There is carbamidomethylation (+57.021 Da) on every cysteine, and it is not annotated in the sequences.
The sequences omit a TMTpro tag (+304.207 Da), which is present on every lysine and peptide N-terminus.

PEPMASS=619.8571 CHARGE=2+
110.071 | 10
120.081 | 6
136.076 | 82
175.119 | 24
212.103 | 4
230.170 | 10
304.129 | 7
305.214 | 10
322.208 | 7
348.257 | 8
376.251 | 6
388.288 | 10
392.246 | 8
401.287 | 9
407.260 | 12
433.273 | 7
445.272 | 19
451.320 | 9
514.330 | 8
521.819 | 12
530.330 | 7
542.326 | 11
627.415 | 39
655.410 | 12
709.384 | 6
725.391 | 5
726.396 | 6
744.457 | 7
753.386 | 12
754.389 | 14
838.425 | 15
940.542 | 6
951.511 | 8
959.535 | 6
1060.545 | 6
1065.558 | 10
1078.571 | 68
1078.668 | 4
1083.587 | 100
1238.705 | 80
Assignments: 175.119 = y1 +R; 401.287 = y3 +LL; 530.330 = y4 +E; 433.273 = b1 +Q; 709.384 = b3 +FE; 838.425 = b4 +E; 951.511 = b5 +L; 1238.705 = prec; 120.081 = imm(F); 305.214 = cleaved tag
Assignment: QFEELLR
Reliability: fairly confident, 90%
Lower-ranked matches: none
Modifications: only the fixed ones | Theoretical neutral mass: 1237.6991 Da | Error: +0.4 ppm | Share of listed intensity explained: 25% | Bond coverage: 5 of 6 | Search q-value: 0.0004 | Protein's organism: Rattus norvegicus | Order not fixed by the main ion series: F2-E3

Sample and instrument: Biological source: Rattus norvegicus. The sample: material: hippocampus; time: aged (70 weeks old at start); extract: phosphopeptide enrichment; tmt mix: ethanol gavage and water gavage rats; fraction: 4. The peptides come from proteins digested with trypsin. Instrument: Q Exactive HF.